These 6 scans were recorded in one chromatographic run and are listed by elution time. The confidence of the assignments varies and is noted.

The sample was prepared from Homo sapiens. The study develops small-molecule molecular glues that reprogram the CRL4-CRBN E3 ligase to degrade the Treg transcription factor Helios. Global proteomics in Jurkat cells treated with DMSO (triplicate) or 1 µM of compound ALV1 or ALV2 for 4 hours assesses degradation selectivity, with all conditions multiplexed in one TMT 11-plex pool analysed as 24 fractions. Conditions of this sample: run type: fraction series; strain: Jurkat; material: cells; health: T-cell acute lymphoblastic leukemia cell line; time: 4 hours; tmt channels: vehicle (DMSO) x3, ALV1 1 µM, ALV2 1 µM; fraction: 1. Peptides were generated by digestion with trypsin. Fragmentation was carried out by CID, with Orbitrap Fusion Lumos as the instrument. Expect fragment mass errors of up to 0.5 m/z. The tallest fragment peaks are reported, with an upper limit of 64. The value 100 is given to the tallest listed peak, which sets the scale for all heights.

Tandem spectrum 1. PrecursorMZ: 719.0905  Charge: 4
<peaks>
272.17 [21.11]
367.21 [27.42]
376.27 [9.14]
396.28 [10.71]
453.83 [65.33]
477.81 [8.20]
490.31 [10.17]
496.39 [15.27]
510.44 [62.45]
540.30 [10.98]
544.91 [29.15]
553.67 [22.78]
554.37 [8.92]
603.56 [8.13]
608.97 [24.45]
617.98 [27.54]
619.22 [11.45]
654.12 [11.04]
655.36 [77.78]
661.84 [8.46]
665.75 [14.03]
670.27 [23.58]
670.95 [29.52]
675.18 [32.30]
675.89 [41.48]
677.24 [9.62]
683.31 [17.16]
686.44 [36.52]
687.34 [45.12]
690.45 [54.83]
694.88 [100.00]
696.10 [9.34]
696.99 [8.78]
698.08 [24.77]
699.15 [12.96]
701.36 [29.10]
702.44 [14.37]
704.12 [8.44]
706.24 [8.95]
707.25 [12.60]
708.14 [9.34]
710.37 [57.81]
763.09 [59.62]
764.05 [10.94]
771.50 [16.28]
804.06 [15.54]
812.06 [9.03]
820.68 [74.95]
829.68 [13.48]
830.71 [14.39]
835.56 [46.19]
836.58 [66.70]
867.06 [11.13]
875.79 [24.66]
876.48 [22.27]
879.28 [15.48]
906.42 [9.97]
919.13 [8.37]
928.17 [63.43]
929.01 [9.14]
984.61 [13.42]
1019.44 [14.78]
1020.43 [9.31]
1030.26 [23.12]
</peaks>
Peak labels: y2 +PR 272.17 | y11^2 763.09 | y12^2 +D 820.68 | y14^2 +SQ 928.17 | y15^2 +L 984.61 | y20^3 836.58 | b1 +(+229.16)-H 367.21 | b5^2 396.28 | b6 +D 906.42 | b6^2 453.83 | b7 +L 1019.44 | b7^2 510.44 | b9^2 +SQ 617.98 | b10^2 +D 675.18 | y13-H3PO4^2 or b19-H3PO4^3 835.56 | p-H3PO4^4 694.88 | b7 13C 1020.43
Assignment: (+229.16)-HPPDDDLSQDSPEQEASK(+229.16)S(+79.97)PR, 80% or (+229.16)-HPPDDDLSQDSPEQEAS(+79.97)K(+229.16)SPR, 15%
These differ only in where the modification sits.

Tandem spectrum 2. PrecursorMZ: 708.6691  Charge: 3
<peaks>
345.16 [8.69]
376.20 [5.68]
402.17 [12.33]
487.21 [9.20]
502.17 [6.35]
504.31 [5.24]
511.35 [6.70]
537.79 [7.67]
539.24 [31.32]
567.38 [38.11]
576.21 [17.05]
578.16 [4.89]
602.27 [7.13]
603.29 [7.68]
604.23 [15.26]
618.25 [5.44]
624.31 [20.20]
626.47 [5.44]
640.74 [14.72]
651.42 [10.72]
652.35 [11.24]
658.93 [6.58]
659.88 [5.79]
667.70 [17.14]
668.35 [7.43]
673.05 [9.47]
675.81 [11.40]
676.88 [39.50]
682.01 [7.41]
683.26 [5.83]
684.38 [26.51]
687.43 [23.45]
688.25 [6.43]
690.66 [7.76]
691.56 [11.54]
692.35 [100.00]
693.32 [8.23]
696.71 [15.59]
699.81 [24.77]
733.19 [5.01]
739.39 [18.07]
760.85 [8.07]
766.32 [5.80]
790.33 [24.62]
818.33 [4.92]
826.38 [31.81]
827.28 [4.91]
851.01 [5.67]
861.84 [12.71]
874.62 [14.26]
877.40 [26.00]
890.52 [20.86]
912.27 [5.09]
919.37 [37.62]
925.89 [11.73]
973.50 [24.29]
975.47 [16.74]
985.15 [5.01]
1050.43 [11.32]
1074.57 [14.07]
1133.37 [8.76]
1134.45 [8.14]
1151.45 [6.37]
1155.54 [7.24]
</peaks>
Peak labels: y4 539.24 | y5 +L 652.35 | y6 +S 739.39 | y7 +S 826.38 | y8 +F 973.50 | y8^2 487.21 | y9 +T 1074.57 | y9^2 537.79 | y10^2 +M 603.29 | y11^2 +E 667.70 | y13^2 +GE 760.85 | y14^2 +D 818.33 | y16^2 +GS 890.52 | b1 +(+229.16)-N(+0.98) 345.16 | b4 +GSD 604.23 | b6 +GE 790.33 | b7 +E 919.37 | b8 +M 1050.43 | b9 +T 1151.45 | b15^2 925.89 | b16^2 +V 975.47 | y11-H2O^2 658.93 | b9-H2O^2 567.38 | b10-H2O^2 640.74 | b11-H2O^2 684.38 | y3 or b2 402.17 | b9^2 or a4 576.21 | y15^2 or b14^2 861.84 | y7 13C 827.28
Assignment: (+229.16)-N(+0.98)GSDGEEMTFSSLHQVR, 98%

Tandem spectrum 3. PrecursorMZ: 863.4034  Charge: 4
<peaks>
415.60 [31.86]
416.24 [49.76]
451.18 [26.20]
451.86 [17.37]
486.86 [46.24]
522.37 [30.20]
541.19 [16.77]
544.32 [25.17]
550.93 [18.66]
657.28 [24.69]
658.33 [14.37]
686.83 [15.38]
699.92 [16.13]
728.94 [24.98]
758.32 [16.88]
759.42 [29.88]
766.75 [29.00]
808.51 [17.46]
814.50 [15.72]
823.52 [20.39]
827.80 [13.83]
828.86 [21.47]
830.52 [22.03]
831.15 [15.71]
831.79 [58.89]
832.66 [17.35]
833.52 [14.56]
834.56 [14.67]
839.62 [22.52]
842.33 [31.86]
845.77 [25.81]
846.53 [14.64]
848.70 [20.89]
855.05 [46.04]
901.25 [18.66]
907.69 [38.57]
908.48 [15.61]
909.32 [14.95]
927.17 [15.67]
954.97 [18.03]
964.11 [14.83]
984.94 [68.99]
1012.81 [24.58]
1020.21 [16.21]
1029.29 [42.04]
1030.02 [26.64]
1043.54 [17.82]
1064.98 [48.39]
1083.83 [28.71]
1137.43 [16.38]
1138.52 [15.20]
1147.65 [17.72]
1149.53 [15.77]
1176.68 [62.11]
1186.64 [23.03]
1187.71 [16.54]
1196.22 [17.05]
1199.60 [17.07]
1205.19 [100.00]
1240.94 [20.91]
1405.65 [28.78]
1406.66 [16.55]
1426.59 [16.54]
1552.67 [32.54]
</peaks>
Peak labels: no ion series assigned
Assignment: unidentified

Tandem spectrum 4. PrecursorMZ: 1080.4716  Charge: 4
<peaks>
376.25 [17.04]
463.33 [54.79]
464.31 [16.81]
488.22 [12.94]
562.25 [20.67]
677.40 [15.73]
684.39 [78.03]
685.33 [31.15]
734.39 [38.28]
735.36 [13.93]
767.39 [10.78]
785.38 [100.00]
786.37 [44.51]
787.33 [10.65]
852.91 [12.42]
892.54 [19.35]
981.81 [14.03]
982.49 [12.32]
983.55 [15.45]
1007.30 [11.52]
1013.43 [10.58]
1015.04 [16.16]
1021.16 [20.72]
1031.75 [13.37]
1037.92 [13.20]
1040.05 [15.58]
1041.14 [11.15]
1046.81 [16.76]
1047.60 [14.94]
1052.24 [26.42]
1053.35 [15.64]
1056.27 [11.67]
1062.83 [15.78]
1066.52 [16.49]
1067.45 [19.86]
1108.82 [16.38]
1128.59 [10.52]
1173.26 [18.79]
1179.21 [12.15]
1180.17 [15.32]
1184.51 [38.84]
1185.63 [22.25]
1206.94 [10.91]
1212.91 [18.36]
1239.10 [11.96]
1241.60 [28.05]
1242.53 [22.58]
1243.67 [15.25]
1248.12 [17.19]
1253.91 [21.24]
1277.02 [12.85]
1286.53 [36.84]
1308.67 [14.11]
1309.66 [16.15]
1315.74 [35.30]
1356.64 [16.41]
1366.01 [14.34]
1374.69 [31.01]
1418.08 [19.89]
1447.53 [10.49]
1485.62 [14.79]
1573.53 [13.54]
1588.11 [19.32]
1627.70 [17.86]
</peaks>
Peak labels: y1 +K(+229.16) 376.25 | y2 +S 463.33 | y3 +V 562.25 | y4 +D 677.40 | y5 +G 734.39 | y7 +GT 892.54 | y14^2 852.91 | y24^2 1418.08 | b2 +(+229.16)-EE 488.22 | b4 +PV 684.39 | b5 +T 785.38 | b7 +PT 983.55 | b10 +SGG 1184.51 | b11 +G 1241.60 | b21^2 1179.21 | b5-H2O 767.39 | b13 or y12-NH3 1485.62 | p-H3PO4^4 1056.27 | y2 13C 464.31 | b4 13C 685.33 | y5 13C 735.36 | b5 13C 786.37 | b10 13C 1185.63
Assignment: (+229.16)-EEPVTPTSGGGPM(+15.99)SPQDDEAEEESDNELSS(+79.97)GTGDVSK(+229.16), 30% or (+229.16)-EEPVTPTSGGGPM(+15.99)SPQDDEAEEES(+79.97)DNELSSGTGDVSK(+229.16), 30% or (+229.16)-EEPVTPTSGGGPM(+15.99)SPQDDEAEEESDNELS(+79.97)SGTGDVSK(+229.16), 20% or (+229.16)-EEPVTPTSGGGPM(+15.99)S(+79.97)PQDDEAEEESDNELSSGTGDVSK(+229.16), 15%
These differ only in where the modification sits.

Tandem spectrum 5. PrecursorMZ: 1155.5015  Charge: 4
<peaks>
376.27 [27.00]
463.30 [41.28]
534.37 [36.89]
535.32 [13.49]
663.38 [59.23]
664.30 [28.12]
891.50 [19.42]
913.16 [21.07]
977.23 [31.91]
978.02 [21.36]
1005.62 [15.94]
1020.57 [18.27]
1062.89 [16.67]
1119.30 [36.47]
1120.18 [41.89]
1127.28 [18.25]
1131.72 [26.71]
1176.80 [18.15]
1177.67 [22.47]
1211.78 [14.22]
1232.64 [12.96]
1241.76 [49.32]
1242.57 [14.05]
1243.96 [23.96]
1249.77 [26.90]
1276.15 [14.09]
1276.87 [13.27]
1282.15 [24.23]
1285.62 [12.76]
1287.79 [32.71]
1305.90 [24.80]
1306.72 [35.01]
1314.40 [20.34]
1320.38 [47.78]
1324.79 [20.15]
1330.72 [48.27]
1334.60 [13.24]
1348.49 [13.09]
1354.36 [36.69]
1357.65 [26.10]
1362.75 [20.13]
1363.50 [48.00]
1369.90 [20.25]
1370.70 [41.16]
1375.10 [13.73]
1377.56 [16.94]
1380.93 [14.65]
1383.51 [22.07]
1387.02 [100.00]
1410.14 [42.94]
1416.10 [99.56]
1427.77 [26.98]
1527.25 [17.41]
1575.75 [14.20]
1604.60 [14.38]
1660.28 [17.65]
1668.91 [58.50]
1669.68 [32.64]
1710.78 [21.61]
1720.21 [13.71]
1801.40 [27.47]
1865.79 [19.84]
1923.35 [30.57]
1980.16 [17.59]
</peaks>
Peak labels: y1 +K(+229.16) 376.27 | y2 +S 463.30 | y3 +A 534.37 | y4 +E 663.38 | y6 +DI 891.50 | y7 +E 1020.57 | b10 1285.62 | b15^2 913.16 | b17^2 +GA 977.23 | b19^2 +GN 1062.89 | b20^2 +L 1119.30 | b21^2 +D 1176.80 | y32-H2O^2 1865.79 | b13-H2O 1604.60 | b18^2 or y15^2 1005.62 | b23^2 or y20^2 1305.90 | y3 13C 535.32 | y4 13C 664.30
Assignment: (+229.16)-SPVNEDNQDGVTHSDGAGNLDEEQDS(+79.97)EGETYEDIEASK(+229.16), 55% or (+229.16)-SPVNEDNQDGVTHSDGAGNLDEEQDSEGET(+79.97)YEDIEASK(+229.16), 15%
These differ only in where the modification sits.

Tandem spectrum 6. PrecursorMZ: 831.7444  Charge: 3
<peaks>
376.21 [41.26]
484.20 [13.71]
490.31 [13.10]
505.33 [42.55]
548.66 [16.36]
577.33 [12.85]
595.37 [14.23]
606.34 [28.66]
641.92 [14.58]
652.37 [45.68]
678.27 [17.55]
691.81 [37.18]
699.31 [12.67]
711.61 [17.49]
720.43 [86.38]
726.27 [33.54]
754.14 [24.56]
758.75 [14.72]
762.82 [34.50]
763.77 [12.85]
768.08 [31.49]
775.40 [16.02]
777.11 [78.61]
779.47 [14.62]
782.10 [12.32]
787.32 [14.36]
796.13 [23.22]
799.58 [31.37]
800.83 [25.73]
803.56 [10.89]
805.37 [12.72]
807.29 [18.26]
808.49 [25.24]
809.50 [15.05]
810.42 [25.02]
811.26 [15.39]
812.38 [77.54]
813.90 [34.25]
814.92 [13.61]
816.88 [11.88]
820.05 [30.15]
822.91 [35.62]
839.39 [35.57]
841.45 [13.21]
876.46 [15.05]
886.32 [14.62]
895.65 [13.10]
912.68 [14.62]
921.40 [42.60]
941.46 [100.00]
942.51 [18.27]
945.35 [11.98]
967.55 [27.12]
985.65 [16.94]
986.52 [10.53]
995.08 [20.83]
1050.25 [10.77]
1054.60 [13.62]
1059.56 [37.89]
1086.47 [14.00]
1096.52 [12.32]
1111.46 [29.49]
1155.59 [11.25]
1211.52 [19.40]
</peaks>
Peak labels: y1 +K(+229.16) 376.21 | y2 +E 505.33 | y3 +F 652.37 | y4 +C(+57.02) 812.38 | y5 +E 941.46 | y6 +L 1054.60 | y7 +G 1111.46 | y9^2 +GN 641.92 | y10^2 +N(+0.98) 699.31 | b3 +(+229.16)-HDI 595.37 | b4 +M 726.27 | b5 +I 839.39 | b6 +Q 967.55 | b6^2 484.20 | b7 +E 1096.52 | b8 +N(+0.98) 1211.52 | b8^2 606.34 | b10^2 +GN 691.81 | b11^2 +G 720.43 | b12^2 +L 777.11 | b13^2 +E 841.45 | b14^2 +C(+57.02) 921.40 | b15^2 +F 995.08 | b16^2 +E 1059.56 | b3-H2O 577.33 | b12-H2O^2 768.08 | y5 13C 942.51
Assignment: (+229.16)-HDIMIQEN(+0.98)GNGLEC(+57.02)FEK(+229.16), 90% or (+229.16)-HDIMIQENGN(+0.98)GLEC(+57.02)FEK(+229.16), 5%
These differ only in where the modification sits.